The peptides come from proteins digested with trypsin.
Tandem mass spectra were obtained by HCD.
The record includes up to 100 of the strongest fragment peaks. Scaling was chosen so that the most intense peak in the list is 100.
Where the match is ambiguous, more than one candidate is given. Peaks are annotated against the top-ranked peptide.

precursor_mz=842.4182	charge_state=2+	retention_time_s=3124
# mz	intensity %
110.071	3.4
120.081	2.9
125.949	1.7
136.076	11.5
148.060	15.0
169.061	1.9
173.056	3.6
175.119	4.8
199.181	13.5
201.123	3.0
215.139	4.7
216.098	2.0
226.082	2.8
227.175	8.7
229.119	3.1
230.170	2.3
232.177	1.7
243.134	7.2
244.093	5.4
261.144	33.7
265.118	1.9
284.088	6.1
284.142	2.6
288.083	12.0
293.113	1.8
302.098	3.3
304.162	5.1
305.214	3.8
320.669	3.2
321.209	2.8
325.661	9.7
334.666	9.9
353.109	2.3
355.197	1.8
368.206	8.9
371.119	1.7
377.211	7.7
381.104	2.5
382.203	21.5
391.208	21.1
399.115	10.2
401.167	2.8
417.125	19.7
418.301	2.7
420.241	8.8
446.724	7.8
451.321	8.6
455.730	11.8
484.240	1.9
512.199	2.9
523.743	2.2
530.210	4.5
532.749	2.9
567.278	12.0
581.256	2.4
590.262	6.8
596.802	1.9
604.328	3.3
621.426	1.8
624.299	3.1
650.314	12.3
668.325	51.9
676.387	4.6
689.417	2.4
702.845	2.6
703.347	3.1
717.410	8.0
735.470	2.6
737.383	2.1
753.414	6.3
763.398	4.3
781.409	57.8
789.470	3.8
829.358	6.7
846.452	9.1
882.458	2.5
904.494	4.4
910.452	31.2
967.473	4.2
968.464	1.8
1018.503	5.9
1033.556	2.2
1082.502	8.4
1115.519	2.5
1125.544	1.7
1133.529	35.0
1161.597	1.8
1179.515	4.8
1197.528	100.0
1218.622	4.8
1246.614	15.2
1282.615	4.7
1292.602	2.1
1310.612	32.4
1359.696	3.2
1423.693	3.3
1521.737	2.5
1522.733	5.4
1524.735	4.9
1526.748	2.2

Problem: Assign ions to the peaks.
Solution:
m/z 148.060: y(1)
m/z 173.056: int(GD)
m/z 199.181: int(LI-CO)
m/z 201.123: int(DL-CO)
m/z 215.139: int(TL)
m/z 227.175: int(LI)
m/z 229.119: int(DL)
m/z 243.134: y(2)-H2O
m/z 261.144: y(2)
m/z 284.088: int(EGD-H2O)
m/z 288.083: int(GDD)
m/z 302.098: int(EGD)
m/z 305.214: tag ion
m/z 401.167: int(GDDL)
m/z 417.125: int(EGDD)
m/z 420.241: b(1)
m/z 567.278: b(2)
m/z 604.328: b(3)-CH4SO
m/z 650.314: b(3)-H2O
m/z 668.325: b(3)
m/z 717.410: b(4)-CH4SO
m/z 753.414: a(4)
m/z 763.398: b(4)-H2O
m/z 781.409: b(4)
m/z 846.452: b(5)-CH4SO
m/z 882.458: a(5)
m/z 910.452: b(5)
m/z 967.473: b(6)
m/z 1018.503: b(7)-CH4SO
m/z 1082.502: b(7)
m/z 1133.529: b(8)-CH4SO
m/z 1179.515: b(8)-H2O
m/z 1197.528: b(8)
m/z 1246.614: b(9)-CH4SO
m/z 1282.615: a(9)
m/z 1292.602: b(9)-H2O
m/z 1310.612: b(9)
m/z 1359.696: b(10)-CH4SO
m/z 1423.693: b(10)

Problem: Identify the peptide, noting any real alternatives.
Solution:
1) (tmtpro)-DM(ox)TLEGDDLILE (prob. 99%)

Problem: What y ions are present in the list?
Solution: y1 and y2.